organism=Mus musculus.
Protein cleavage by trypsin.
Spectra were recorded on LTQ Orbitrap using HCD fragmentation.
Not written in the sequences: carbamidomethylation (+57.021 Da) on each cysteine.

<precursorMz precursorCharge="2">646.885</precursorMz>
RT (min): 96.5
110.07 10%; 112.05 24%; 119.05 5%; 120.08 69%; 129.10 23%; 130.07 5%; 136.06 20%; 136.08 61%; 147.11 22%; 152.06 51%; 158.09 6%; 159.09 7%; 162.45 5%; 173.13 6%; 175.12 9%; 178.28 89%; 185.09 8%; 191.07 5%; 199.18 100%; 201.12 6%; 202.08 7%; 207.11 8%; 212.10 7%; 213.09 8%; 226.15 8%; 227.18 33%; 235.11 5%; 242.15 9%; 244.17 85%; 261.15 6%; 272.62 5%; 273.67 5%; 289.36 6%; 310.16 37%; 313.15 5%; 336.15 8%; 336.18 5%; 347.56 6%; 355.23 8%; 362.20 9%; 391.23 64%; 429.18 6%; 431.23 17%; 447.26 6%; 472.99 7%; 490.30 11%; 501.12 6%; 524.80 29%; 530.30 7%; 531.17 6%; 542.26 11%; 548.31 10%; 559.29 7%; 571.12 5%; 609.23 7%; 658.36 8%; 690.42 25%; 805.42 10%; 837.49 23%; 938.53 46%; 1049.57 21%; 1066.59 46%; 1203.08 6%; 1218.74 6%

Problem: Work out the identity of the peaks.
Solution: y1 +K = 147.11, y2 +P = 244.17, y3 +F = 391.23, y4 +V = 490.30, y6 +SL = 690.42, y7 +F = 837.49, y8 +T = 938.53, y9 +Q = 1066.59, b2 +IL = 227.18, b3 +Q = 355.23, y1-H2O = 129.10, y2-H2O = 226.15, y9-NH3 = 1049.57, y9-H2O(2+) = 524.80, a2 = 199.18, internal SL-CO = 173.13, internal SL = 201.12, internal FS-CO = 207.11, internal FS = 235.11, internal LQ = 242.15, internal TFS = 336.15, internal FSLV = 447.26, imm. F = 120.08

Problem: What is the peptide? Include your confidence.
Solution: ILQTFSLVFPK 0.99